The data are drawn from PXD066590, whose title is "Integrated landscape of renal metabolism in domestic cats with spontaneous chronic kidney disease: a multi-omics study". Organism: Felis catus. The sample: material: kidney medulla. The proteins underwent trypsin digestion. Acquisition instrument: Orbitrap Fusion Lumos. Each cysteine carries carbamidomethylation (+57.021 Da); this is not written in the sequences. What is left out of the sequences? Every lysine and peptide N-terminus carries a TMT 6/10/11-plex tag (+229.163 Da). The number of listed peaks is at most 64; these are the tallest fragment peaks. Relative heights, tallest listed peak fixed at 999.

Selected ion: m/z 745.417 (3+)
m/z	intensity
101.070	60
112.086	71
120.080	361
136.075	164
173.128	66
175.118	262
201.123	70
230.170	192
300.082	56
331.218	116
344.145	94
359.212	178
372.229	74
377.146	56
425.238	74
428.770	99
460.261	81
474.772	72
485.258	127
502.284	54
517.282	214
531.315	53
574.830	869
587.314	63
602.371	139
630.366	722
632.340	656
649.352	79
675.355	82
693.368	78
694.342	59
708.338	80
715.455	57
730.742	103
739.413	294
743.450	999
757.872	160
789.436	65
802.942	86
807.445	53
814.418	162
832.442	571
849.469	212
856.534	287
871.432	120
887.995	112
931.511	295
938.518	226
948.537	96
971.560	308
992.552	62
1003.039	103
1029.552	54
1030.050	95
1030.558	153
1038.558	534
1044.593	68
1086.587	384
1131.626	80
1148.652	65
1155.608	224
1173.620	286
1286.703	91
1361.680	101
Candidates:
1. ETGLLLDDSLVSLFGNRR [0.99]
Formula: C95[13C]4H165N26[15N]O31
Bond coverage: 15 of 17
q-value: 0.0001
Protein match: Peroxiredoxin-5 (A0ABI7YRC6)
Taxon: Felis catus
Stretches of unproven order: S12-L13, G15-N16
Explained peaks: 112.086 imm(R-NH3), 120.080 imm(F), 173.128 SL-CO internal, 175.118 y1+, 201.123 SL internal, 230.170 cleaved tag, 331.218 y2+, 344.145 LDD internal, 359.212 b1+, 425.238 y7++, 460.261 b2+, 474.772 y8++, 485.258 y4-NH3+, 502.284 y4+, 517.282 b3+, 531.315 y9++, 574.830 y10++, 602.371 a4+, 630.366 b4+, 632.340 y11++, 649.352 y5+, 715.455 a5+, 739.413 precursor-H2O+++, 743.450 b5+, 802.942 y14++, 832.442 y7-NH3+, 849.469 y7+, 856.534 b6+, 887.995 y16++, 931.511 y8-NH3+, 938.518 y17++, 948.537 y8+, 971.560 b7+, 1030.558 b17++, 1044.593 y9-NH3+, 1086.587 b8+, 1131.626 y10-NH3+, 1148.652 y10+, 1155.608 b9-H2O+, 1173.620 b9+, 1286.703 b10+, 1361.680 y12-NH3+